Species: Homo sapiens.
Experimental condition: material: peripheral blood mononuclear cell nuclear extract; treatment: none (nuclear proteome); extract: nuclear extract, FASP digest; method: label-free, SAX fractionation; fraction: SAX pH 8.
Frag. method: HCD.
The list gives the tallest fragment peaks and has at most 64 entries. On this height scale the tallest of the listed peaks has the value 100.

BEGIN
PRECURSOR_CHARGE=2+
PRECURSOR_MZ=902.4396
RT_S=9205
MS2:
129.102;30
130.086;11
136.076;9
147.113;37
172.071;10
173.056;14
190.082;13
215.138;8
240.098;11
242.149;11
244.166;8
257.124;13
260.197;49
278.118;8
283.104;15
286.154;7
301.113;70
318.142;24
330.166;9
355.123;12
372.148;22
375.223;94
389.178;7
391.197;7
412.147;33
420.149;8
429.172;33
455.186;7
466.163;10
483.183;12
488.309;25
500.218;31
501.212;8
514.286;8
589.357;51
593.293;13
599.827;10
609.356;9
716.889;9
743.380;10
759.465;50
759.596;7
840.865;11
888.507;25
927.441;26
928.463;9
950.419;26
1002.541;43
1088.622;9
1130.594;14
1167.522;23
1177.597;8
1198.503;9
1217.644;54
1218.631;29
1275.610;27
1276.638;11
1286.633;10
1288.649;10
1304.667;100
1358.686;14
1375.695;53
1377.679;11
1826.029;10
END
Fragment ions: y1 +K (147.113), y2 +L (260.197), y3 +D (375.223), y4 +I (488.309), y5 +T (589.357), y7 +GL (759.465), y8 +E (888.507), y9 +N (1002.541), y10 +Q (1130.594), y11 +S (1217.644), y12 +S (1304.667), y13 +A (1375.695), b2 +N(deam)G (173.056), b3 +Q (301.113), b4 +Q (429.172), b5 +A (500.218), y1-H2O (129.102), y1-NH3 (130.086), y13-NH3 (1358.686), y14-H2O++ (743.380), b3-H2O (283.104), b4-NH3 (412.147), b5-NH3 (483.183), b12-NH3 (1198.503), int(LT) (215.138), int(QQ) (257.124), int(TID) (330.166), int(QNE) (372.148)
Candidate sequences:
  N(deam)GQQASSQNEGLTIDLK (medium)
  NGQ(deam)QASSQNEGLTIDLK (very low)
Precursor neutral mass: 1802.865 Da